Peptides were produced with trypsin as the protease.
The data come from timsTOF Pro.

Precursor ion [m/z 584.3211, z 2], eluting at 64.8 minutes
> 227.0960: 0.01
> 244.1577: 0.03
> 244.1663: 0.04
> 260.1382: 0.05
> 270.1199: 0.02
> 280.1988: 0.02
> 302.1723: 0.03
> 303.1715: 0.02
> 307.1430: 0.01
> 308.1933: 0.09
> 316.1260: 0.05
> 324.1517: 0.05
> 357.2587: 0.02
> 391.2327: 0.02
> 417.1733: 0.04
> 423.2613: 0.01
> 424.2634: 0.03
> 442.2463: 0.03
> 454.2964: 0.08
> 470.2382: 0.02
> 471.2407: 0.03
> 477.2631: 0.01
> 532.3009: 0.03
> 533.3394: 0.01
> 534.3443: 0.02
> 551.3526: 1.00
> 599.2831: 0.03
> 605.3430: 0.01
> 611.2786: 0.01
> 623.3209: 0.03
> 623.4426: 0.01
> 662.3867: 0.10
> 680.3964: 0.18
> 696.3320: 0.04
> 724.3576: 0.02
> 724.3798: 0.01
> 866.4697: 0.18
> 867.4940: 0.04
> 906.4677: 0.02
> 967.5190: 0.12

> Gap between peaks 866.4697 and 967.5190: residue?
The gap is 101.0493, which matches threonine (T), residue mass 101.0477.

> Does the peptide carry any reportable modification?
Nope.

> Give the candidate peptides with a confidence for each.
SLTWEPPLPK
Estimated probability: 99%
Also possible: none in contention

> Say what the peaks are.
y2 (244.17) | y4 (454.30) | y5 (551.35) | y6 (680.40) | y7 (866.47) | y8 (967.52) | b3 (302.17) | y6-H2O (662.39) | y9-NH3 2+ (532.30) | b4-H2O (470.24) | b5-H2O (599.28) | b6-H2O (696.33) | b8-H2O (906.47) | PPL internal (308.19) | WE internal (316.13) | EPP internal (324.15) | TWE internal (417.17)

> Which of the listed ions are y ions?
y2, y4, y5, y6, y7 and y8.